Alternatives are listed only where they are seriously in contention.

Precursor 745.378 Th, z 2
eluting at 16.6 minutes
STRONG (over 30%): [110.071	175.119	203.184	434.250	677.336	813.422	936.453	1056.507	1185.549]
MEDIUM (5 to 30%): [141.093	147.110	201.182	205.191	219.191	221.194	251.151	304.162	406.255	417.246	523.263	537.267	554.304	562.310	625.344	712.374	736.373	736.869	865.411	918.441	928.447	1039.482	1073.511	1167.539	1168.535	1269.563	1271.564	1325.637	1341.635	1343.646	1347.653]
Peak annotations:
* 110.071 = imm. H
* 175.119 = y(1)
* 251.151 = int. HL
* 304.162 = y(2)
* 406.255 = a(1)
* 417.246 = y(3)
* 434.250 = b(1)
* 537.267 = b(7)++
* 554.304 = y(4)
* 562.310 = b(2)
* 625.344 = y(5)
* 677.336 = b(3)
* 712.374 = y(6)
* 736.373 = prec-H2O++
* 736.869 = prec-NH3++
* 813.422 = y(7)
* 865.411 = b(5)
* 918.441 = b(6)-H2O
* 928.447 = y(8)
* 936.453 = b(6)
* 1039.482 = y(9)-NH3
* 1056.507 = y(9)
* 1073.511 = b(7)
Matches:
- (itraq8)-EQDTSAHLER | 0.99
PTMs: an iTRAQ 8-plex tag on the N-terminus
Backbone bonds with an ion: 9 of 9
Observed mass: 1488.741 Da

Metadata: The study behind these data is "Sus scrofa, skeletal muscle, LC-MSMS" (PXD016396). Taxon: Sus scrofa domesticus. Sample details: run type: fraction series; strain: Duroc x Landrace x Large White crossbred; material: longissimus dorsi skeletal muscle; multiplexed diets: control (1.31% lysine), lysine deficiency (0.83% lysine), lysine rescue, pooled reference; fraction: 10. The proteins were cleaved with trypsin. The spectra come from Orbitrap Fusion, and fragmentation was by HCD.